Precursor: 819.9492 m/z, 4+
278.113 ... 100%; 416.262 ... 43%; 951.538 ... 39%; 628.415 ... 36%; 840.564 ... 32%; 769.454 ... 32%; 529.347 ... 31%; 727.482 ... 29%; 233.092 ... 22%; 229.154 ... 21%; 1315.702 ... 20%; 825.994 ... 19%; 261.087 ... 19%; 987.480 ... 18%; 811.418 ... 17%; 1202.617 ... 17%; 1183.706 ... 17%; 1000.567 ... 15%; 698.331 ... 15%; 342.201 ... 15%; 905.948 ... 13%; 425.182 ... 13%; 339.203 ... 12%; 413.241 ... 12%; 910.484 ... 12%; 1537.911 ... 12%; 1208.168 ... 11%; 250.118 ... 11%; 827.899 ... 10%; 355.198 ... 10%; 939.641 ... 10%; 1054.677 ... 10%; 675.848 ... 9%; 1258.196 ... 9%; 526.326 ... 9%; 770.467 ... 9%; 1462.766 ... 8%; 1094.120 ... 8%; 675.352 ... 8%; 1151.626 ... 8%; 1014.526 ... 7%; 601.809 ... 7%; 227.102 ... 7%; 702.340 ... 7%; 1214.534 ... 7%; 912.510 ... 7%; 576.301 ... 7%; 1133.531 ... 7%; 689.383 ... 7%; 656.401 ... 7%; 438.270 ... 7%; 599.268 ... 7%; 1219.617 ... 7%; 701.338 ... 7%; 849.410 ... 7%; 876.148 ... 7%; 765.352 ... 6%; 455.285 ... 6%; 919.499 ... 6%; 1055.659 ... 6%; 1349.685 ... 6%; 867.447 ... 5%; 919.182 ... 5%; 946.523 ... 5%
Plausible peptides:
1. YNFPLQVIDHNLGDIPEKEDVLVVLGLAR	high, 99%
Chemical formula: C150H238N38O44
Calculated mass: 3275.7554 Da
Precursor mass error: +3.7 ppm
Matched intensity: 59%
Backbone bonds with an ion: 16 of 28
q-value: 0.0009
Taxon: Nematostella vectensis
Order not fixed by the main ion series: Y1-N2, L5-V7, H10-D14, P16-E17, E19-D20, G26-R29
Identified fragments: 227.102: int. PE, 250.118: a(2), 261.087: b(2)-NH3, 278.113: b(2), 339.203: int. PLQ, 355.198: int. PEK, 416.262: y(4), 425.182: b(3), 438.270: int. PLQV, 529.347: y(5), 599.268: int. PEKED, 628.415: y(6), 656.401: y(12)^2+, 727.482: y(7), 769.454: y(14)^2+, 825.994: y(15)^2+, 840.564: y(8), 919.182: y(25)^3+, 939.641: y(9), 951.538: y(26)^3+, 1000.567: y(27)^3+, 1094.120: y(20)^2+, 1151.626: y(21)^2+, 1183.706: y(11), 1208.168: y(22)^2+, 1537.911: y(14)

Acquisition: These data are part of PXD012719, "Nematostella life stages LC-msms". The sample was obtained from Nematostella vectensis. The digesting enzyme was trypsin. Run on Q Exactive, fragmented with HCD.